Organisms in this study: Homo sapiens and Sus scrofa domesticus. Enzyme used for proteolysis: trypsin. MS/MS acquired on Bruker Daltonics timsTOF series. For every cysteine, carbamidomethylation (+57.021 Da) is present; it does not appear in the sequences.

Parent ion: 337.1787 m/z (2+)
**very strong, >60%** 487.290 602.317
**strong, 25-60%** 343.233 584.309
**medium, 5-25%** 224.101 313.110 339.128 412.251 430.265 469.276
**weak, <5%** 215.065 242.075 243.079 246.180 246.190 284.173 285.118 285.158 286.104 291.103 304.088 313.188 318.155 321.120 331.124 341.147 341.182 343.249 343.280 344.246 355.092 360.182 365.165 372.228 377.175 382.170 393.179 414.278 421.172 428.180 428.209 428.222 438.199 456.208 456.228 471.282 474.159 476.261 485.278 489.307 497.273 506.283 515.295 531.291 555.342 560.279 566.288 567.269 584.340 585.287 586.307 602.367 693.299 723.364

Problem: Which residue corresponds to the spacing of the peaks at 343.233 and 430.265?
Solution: The spacing of 87.032 matches serine (S), whose residue mass is 87.032.

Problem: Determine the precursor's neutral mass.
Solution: 672.343 Da, obtained as 2 × (m/z − 1.00728).

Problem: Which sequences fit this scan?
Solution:
  ADGSPVK (prob. 0.99)

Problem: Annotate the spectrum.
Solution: 246.180: y(2), 343.233: y(3), 430.265: y(4), 487.290: y(5), 602.317: y(6), 331.124: b(4), 428.180: b(5), 412.251: y(4)-H2O, 469.276: y(5)-H2O, 584.309: y(6)-H2O, 585.287: y(6)-NH3, 313.110: b(4)-H2O, 341.182: internal-GSPV

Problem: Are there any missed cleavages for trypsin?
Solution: No missed cleavages.

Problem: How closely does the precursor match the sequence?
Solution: The m/z calculates to 337.1794, so the error is -2.1 ppm.